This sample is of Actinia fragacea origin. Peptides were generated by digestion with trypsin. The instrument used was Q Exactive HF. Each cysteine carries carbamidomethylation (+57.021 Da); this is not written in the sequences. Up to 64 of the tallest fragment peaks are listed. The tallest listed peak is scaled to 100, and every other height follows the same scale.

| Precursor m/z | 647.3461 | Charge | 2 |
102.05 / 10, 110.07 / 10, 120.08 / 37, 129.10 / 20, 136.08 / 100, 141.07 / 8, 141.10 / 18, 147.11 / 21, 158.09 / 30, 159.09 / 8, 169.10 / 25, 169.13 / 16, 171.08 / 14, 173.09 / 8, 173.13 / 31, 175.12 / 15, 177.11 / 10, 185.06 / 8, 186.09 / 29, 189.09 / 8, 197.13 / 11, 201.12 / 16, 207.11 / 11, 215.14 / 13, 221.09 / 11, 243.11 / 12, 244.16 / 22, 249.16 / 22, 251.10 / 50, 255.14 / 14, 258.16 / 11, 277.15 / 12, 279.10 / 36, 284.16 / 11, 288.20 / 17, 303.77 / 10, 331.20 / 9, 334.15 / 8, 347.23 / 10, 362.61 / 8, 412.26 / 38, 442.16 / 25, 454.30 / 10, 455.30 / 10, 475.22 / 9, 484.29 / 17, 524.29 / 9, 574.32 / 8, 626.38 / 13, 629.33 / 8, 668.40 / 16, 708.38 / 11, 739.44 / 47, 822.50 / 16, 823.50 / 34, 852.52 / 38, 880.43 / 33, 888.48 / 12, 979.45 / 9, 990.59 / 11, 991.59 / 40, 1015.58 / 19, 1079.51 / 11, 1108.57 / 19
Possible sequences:
  DYYLALAHTVK (confidence 0.99)
Calculated monoisotopic mass: 1292.6765 Da
Bond coverage: 7 of 10
Protein: Alpha-1,4 glucan phosphorylase (LOC116296092, A0A6P8HU41)
Protein positions: 52-62
Observed mass: 1292.678 Da
Residues the ladder does not order: D1-Y2, L6-A7, T9-V10
Annotated peaks:
147.11,y1
347.23,y3
484.29,y4
668.40,y6
739.44,y7
852.52,y8
1015.58,y9
279.10,b2
442.16,b3
129.10,y1-H2O
251.10,a2
110.07,immonium H
136.08,immonium Y